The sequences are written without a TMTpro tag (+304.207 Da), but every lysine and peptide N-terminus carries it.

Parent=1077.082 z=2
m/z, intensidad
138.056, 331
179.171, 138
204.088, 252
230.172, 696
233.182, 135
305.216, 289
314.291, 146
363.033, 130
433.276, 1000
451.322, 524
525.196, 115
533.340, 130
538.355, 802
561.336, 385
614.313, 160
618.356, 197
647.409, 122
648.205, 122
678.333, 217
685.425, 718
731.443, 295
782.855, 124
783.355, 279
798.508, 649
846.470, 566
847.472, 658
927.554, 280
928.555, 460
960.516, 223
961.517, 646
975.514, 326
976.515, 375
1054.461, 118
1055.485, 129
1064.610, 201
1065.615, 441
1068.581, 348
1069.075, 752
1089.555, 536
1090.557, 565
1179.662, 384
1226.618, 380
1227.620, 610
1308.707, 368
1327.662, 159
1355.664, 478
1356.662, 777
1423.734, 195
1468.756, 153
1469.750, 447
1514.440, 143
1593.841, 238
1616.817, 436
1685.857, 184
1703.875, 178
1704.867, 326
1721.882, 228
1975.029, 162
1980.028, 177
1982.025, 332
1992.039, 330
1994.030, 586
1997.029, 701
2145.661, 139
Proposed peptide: QQGLDENHELFSK
Certainty: 0.99
Could also be: none close
Modified residues: only the fixed ones
Theoretical neutral mass: 2152.1410 Da
Explained intensity: 51%
Bonds covered: 12 of 12
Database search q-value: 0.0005
Observed mass: 2152.149 Da
Fragment assignments: 305.216 (whole tag); 433.276 (b(1)); 451.322 (y(1)); 533.340 (a(2)); 538.355 (y(2)); 561.336 (b(2)); 618.356 (b(3)); 678.333 (b(9)^2+); 685.425 (y(3)); 731.443 (b(4)); 798.508 (y(4)); 846.470 (b(5)); 927.554 (y(5)); 975.514 (b(6)); 976.515 (b(6) iso1); 1064.610 (y(6)); 1068.581 (precursor-NH3^2+); 1069.075 (precursor-NH3^2+ iso1); 1089.555 (b(7)); 1090.557 (b(7) iso1); 1226.618 (b(8)); 1327.662 (a(9)); 1355.664 (b(9)); 1356.662 (b(9) iso1); 1468.756 (b(10)); 1703.875 (y(12)-NH3); 1704.867 (y(12)-NH3 iso1)

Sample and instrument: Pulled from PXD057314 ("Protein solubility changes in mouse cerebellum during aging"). Sample source (organism): Mus musculus. Recorded for this sample: run type: fraction series; material: cerebellum; fraction: 64. The proteins were cleaved with trypsin. Fragmentation was carried out by HCD, with Orbitrap Exploris 480 as the instrument.